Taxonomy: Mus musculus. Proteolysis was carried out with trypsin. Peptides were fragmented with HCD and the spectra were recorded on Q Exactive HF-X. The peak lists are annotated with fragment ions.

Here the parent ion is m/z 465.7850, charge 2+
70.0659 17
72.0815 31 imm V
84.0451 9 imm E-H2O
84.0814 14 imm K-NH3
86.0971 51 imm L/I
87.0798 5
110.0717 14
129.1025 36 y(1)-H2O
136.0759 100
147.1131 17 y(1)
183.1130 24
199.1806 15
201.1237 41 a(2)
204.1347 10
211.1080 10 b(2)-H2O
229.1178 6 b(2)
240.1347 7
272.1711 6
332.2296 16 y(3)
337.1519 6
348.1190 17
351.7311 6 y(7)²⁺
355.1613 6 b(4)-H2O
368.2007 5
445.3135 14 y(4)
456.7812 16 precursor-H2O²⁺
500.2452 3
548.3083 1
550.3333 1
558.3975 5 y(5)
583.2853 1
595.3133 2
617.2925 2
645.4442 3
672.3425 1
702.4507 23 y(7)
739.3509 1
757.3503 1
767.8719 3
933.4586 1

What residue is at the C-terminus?
Lysine, symbol K.

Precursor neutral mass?
It comes to 929.555 Da, via (m/z − 1.00728) × 2.

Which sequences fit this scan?
- EVGSIIGKK (secure)

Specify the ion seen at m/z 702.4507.
Peak m/z 702.4507 -> y(7): the last 7 residues (GSIIGKK), charge 1+.

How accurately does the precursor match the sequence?
The m/z calculates to 465.7846, so the error is +0.9 ppm.

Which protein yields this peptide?
Poly(rC)-binding protein 1 (Pcbp1, P60335), residues 24 to 32; number of other genes with the same peptide: 3.